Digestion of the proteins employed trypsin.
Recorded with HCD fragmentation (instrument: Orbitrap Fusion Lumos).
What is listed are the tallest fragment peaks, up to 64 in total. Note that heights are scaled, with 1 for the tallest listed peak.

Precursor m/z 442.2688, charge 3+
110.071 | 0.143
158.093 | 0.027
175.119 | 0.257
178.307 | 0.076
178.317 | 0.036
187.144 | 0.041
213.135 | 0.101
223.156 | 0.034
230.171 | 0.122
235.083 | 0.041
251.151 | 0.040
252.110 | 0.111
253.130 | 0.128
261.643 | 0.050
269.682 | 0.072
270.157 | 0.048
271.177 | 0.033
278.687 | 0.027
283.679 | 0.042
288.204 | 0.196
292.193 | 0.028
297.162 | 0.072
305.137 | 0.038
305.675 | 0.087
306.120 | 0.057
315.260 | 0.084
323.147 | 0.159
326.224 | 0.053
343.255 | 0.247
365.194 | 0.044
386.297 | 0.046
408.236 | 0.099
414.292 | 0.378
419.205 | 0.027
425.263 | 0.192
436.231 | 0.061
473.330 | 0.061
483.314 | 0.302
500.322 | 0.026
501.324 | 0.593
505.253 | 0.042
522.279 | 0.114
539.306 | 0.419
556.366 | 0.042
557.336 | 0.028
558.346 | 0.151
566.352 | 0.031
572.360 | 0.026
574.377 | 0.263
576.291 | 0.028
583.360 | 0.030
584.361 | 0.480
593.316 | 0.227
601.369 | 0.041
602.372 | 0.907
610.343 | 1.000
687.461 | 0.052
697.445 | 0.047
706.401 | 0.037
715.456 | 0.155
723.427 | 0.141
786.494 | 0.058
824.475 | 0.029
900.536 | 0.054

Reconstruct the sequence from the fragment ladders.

The neutral mass of the precursor (m/z 442.2688, 3+) is 1323.785 Da.

Take water plus a proton (19.018) as the start and read the y series from the C-terminus:
y1 175.119: +156.101 = R
y2 288.204: +113.085 = L/I
y3 425.263: +137.059 = H
y4 539.306: +114.043 = N
y5 610.343: +71.037 = A
y6 723.427: +113.084 = L/I
y7 824.475: +101.048 = T
Between the last y ion and the whole peptide (MH+): 500.32 = a gap, not read here

The b ladder begins at 1.007 (a proton) and is read from the N-terminus:
b1 343.255: +342.248 = L/I with the terminal +229.16
b2 414.292: +71.037 = A
b3 501.324: +87.032 = S
b4 602.372: +101.048 = T
b5 715.456: +113.084 = L/I
b6 786.494: +71.038 = A
b7 900.536: +114.042 = N
From the end of the b ladder to the whole peptide (MH+, less water): 406.25 = a gap, not read here

The peptide assignment is [+229.1629]-LASTIANHIR, for which the calculated mass is 1323.783 Da. Caveat: nothing in these steps tells L from I.

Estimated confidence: 99%
Annotation: 175.12 y1, 288.20 y2, 425.26 y3, 213.14 y3^2, 539.31 y4, 270.16 y4^2, 610.34 y5, 305.68 y5^2, 723.43 y6, 824.48 y7, 343.26 b1, 414.29 b2, 501.32 b3, 602.37 b4, 715.46 b5, 786.49 b6, 900.54 b7, 158.09 y1-NH3, 271.18 y2-NH3, 408.24 y3-NH3, 522.28 y4-NH3, 261.64 y4-NH3^2, 593.32 y5-NH3, 297.16 y5-NH3^2, 706.40 y6-NH3, 483.31 b3-H2O, 584.36 b4-H2O, 697.45 b5-H2O, 315.26 a1, 386.30 a2, 473.33 a3, 574.38 a4, 687.46 a5, 223.16 internal HI-CO, 251.15 internal HI, 252.11 internal NH, 323.15 internal ANH, 365.19 internal NHI, 436.23 internal IANH, 110.07 imm H, 230.17 tag ion